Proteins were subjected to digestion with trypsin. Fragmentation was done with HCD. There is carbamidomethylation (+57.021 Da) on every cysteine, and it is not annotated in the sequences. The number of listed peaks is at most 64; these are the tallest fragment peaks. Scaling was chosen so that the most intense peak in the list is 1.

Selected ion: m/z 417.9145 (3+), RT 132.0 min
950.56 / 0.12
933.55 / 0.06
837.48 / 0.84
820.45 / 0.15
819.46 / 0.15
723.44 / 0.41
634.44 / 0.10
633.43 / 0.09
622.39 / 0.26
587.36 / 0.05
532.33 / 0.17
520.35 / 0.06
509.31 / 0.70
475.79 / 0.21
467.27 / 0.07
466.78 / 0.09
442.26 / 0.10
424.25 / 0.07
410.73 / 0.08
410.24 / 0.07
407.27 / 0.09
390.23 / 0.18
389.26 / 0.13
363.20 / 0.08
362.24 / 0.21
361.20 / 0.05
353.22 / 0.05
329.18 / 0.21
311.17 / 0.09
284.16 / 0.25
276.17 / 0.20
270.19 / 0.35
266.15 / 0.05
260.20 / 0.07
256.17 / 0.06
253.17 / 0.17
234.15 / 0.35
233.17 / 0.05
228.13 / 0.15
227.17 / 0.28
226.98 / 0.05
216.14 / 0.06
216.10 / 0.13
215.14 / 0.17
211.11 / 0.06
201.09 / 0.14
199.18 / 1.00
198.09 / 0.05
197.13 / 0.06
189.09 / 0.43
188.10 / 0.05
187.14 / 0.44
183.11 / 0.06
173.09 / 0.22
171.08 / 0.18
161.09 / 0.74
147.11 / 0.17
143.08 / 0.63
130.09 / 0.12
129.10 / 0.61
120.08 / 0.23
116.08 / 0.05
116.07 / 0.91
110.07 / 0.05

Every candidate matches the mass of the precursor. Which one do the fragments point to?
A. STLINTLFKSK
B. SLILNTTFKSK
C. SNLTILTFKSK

Choice A, STLINTLFKSK.

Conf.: high
What each peak is:
immonium F 120.08
y1-H2O 129.10
y1-NH3 130.09
y1 147.11
a2 161.09
b2-H2O 171.08
internal-TL-CO 187.14
internal-NT-CO 188.10
b2 189.09
internal-TL-H2O 197.13
internal-NT-H2O 198.09
internal-LI-CO 199.18
internal-TL 215.14
internal-NT 216.10
y2-H2O 216.14
internal-LI 227.17
internal-IN 228.13
y2 234.15
internal-FK 276.17
b3-H2O 284.16
internal-INT-H2O 311.17
internal-INT 329.18
y6-H2O^2 353.22
y3 362.24
internal-FKS 363.20
y7-H2O^2 410.24
y7-NH3^2 410.73
internal-TLIN 442.26
y8-H2O^2 466.78
y8-NH3^2 467.27
y8^2 475.79
y4 509.31
y9^2 532.33
y5 622.39
y6 723.44
y7-H2O 819.46
y7-NH3 820.45
y7 837.48
y8-NH3 933.55
y8 950.56